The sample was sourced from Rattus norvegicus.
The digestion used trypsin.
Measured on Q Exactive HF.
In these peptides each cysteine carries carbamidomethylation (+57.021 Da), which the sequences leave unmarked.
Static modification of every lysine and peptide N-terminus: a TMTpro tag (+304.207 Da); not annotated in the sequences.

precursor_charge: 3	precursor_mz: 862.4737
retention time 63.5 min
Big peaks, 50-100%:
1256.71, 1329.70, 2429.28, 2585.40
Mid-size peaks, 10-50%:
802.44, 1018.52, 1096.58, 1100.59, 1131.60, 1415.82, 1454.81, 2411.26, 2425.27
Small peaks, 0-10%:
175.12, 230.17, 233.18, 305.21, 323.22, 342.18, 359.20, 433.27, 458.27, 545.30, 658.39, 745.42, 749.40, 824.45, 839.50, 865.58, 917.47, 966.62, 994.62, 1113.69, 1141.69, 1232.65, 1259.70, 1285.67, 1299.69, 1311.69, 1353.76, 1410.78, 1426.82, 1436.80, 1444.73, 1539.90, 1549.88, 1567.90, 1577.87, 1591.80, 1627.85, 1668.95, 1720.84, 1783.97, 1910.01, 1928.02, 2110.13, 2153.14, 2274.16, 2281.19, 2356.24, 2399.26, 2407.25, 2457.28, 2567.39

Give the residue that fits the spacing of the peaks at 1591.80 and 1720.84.
The spacing of 129.04 matches glutamate (E), whose residue mass is 129.04.

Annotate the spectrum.
175.12 y1 | 359.20 y3 | 458.27 y4 | 545.30 y5 | 658.39 y6 | 745.42 y7 | 802.44 y8 | 917.47 y9 | 1018.52 y10 | 1131.60 y11 | 1232.65 y12 | 1329.70 y13 | 1444.73 y14 | 1591.80 y15 | 1720.84 y16 | 2153.14 y17 | 433.27 b1 | 865.58 b2 | 994.62 b3 | 1141.69 b4 | 1256.71 b5 | 1353.76 b6 | 1454.81 b7 | 1567.90 b8 | 1668.95 b9 | 1783.97 b10 | 1928.02 b12 | 342.18 y3-NH3 | 1311.69 y13-H2O | 1436.80 b7-H2O | 1549.88 b8-H2O | 1910.01 b12-H2O | 2110.13 b14-H2O | 966.62 a3 | 1113.69 a4 | 1426.82 a7 | 1539.90 a8 | 2585.40 precursor | 824.45 int(KEFD) | 305.21 intact tag

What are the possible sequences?
1) QKEFDPTITDGSLSVPSR [0.99]

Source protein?
Non-muscle caldesmon (Cald1, Q62736), residues 112 to 129.

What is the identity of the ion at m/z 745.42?
The signal at m/z 745.42 is annotated y7: the last 7 residues (SLSVPSR), charge 1+.

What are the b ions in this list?
b1, b2, b3, b4, b5, b6, b7, b8, b9, b10 and b12.